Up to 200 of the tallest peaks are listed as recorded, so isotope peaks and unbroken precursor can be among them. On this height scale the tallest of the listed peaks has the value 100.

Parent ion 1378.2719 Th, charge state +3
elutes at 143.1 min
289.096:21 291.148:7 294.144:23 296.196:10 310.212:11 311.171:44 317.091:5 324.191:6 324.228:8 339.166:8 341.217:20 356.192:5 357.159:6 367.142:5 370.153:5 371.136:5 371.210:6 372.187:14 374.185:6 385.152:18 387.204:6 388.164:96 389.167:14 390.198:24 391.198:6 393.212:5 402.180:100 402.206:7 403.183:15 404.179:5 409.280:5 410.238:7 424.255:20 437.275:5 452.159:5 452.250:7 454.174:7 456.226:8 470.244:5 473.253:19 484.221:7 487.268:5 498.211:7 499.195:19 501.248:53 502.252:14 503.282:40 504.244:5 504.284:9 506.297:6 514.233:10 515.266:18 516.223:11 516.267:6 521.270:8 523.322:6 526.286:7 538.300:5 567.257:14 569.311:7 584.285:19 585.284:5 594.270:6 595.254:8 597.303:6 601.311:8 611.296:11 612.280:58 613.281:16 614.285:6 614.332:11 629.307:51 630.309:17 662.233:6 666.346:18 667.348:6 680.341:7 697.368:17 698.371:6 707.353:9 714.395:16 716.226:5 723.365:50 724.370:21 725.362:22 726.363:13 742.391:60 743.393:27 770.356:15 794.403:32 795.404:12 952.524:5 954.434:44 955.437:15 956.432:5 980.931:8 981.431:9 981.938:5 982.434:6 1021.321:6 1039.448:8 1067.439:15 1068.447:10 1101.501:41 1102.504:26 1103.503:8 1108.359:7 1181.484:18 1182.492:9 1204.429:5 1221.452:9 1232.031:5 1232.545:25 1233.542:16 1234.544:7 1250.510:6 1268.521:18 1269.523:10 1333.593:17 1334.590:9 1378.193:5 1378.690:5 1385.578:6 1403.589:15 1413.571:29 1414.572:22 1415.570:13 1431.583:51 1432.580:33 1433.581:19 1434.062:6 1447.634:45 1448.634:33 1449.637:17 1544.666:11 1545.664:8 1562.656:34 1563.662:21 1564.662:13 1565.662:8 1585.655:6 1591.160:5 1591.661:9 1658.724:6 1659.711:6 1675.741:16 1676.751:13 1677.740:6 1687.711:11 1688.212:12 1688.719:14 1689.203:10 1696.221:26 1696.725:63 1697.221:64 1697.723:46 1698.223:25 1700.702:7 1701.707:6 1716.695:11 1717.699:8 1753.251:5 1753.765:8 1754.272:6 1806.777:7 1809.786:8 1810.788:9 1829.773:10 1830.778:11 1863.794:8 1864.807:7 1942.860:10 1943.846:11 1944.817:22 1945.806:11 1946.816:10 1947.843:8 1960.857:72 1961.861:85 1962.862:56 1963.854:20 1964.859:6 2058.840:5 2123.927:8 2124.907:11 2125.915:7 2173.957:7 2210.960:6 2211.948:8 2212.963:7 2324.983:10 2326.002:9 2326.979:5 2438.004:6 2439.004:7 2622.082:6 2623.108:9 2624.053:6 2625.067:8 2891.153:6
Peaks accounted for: [(390.20, "y4+"), (503.28, "y5+ +L"), (666.35, "y6+ +Y"), (723.37, "y7+ +G"), (794.40, "y8+ +A"), (954.43, "y9+ +C(+57.02)"), (1101.50, "y10+ +F"), (1232.55, "y11+ +M"), (1333.59, "y12+ +T"), (1447.63, "y13+ +N"), (1562.66, "y14+ +D"), (1675.74, "y15+ +I"), (1806.78, "y16+ +M"), (1863.79, "y17+ +G"), (1960.86, "y18+ +P"), (980.93, "y18++"), (2123.93, "y19+ +Y"), (2210.96, "y20+ +S"), (2324.98, "y21+ +N"), (2622.08, "y23+ +C(+57.02)H"), (1591.16, "y28++"), (1696.22, "y30++ +PI"), (1809.79, "y32++ +NI"), (402.18, "b3+ +LQC(+57.02)"), (515.27, "b4+ +L"), (629.31, "b5+ +N"), (742.39, "b6+ +I"), (952.52, "b8+ +PI"), (372.19, "y4-H2O+"), (1658.72, "y15-NH3+"), (1942.86, "y18-H2O+"), (1687.71, "y30-NH3++"), (385.15, "b3-NH3+"), (611.30, "b5-H2O+"), (612.28, "b5-NH3+"), (725.36, "b6-NH3+"), (1696.73, "b29-H2O++"), (374.19, "a3+"), (487.27, "a4+"), (601.31, "a5+"), (714.40, "a6+"), (289.10, "internal QC(+57.02)"), (324.23, "internal IPI"), (341.22, "internal LNI"), (388.16, "internal C(+57.02)LN"), (452.16, "internal C(+57.02)AGY"), (501.25, "internal C(+57.02)LNI"), (514.23, "internal PGMID"), (516.22, "internal QC(+57.02)LN"), (526.29, "internal PILSD"), (389.17, "internal C(+57.02)LN isotope"), (391.20, "y4+ isotope"), (403.18, "b3+ isotope"), (502.25, "internal C(+57.02)LNI isotope"), (504.28, "y5+ isotope"), (516.27, "b4+ isotope"), (613.28, "b5-NH3+ isotope"), (614.29, "b5-NH3+ 2nd isotope"), (630.31, "b5+ isotope"), (667.35, "y6+ isotope"), (724.37, "y7+ isotope"), (726.36, "b6-NH3+ isotope"), (743.39, "b6+ isotope"), (795.40, "y8+ isotope"), (955.44, "y9+ isotope"), (956.43, "y9+ 2nd isotope"), (981.43, "y18++ isotope"), (981.94, "y18++ 2nd isotope"), (982.43, "y18++ 3rd isotope"), (1102.50, "y10+ isotope"), (1103.50, "y10+ 2nd isotope"), (1233.54, "y11+ isotope"), (1234.54, "y11+ 2nd isotope"), (1334.59, "y12+ isotope"), (1448.63, "y13+ isotope"), (1449.64, "y13+ 2nd isotope"), (1563.66, "y14+ isotope"), (1564.66, "y14+ 2nd isotope"), (1565.66, "y14+ 3rd isotope"), (1591.66, "y28++ isotope"), (1676.75, "y15+ isotope"), (1688.21, "y30-NH3++ isotope"), (1688.72, "y30-NH3++ 2nd isotope"), (1697.22, "b29-H2O++ isotope"), (1697.72, "b29-H2O++ 2nd isotope"), (1698.22, "b29-H2O++ 3rd isotope"), (1864.81, "y17+ isotope"), (1961.86, "y18+ isotope"), (1962.86, "y18+ 2nd isotope"), (1963.85, "y18+ 3rd isotope"), (2211.95, "y20+ isotope"), (2212.96, "y20+ 2nd isotope"), (2326.00, "y21+ isotope")]
Proposed sequence: LQC(+57.02)LNIPILSDEDC(+57.02)HNSYPGMIDNTMFC(+57.02)AGYLEGGK
Confidence in the match: strong
Competing matches: none found
Calculated mass: 4131.8145 Da | Precursor mass error: -5.0 ppm | Backbone bonds with an ion: 24 of 35 | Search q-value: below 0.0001 | Protein match: trypsin (A0A8C4F832) | Species: Dicentrarchus labrax | Precursor neutral mass: 4131.794 Da

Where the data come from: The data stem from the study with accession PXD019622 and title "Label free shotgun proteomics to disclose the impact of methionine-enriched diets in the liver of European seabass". This sample is of Dicentrarchus labrax origin. Sample conditions: material: liver; time: 85 days of feeding. Cleaved with trypsin. The instrument was Q Exactive.